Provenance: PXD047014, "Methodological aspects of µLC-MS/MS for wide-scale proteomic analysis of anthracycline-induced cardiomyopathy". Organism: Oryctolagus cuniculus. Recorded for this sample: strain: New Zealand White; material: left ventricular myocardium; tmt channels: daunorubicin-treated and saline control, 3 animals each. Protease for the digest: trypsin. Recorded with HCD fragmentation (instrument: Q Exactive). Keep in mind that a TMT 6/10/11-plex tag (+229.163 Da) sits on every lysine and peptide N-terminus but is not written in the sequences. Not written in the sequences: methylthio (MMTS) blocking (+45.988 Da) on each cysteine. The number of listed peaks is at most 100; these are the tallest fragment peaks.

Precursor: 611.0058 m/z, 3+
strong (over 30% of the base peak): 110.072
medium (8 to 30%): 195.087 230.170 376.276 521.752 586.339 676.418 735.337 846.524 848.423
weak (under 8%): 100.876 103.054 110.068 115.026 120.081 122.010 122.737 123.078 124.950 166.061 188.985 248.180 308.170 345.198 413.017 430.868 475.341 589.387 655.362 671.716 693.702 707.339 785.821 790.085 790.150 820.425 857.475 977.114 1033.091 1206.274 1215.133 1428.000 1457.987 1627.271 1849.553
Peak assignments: 376.276 [y1 +K], 475.341 [y2 +V], 589.387 [y3 +N], 676.418 [y4 +S], 846.524 [y6 +GL], 345.198 [b1 +D], 586.339 [b4 +LAG], 735.337 [b5 +C], 848.423 [b6 +I], 521.752 [b8^2 +HG], 707.339 [a5], 820.425 [a6], 195.087 [internal HG], 308.170 [internal IHG], 110.072 [H immonium], 230.170 [whole tag]
Proposed sequence: DLAGCIHGLSNVK (secure)
PTMs: only the fixed ones; Molecular formula: C73[13C]8H137N19[15N]2O22S2; Cleavages seen: 10 of 12; Protein's organism: Oryctolagus cuniculus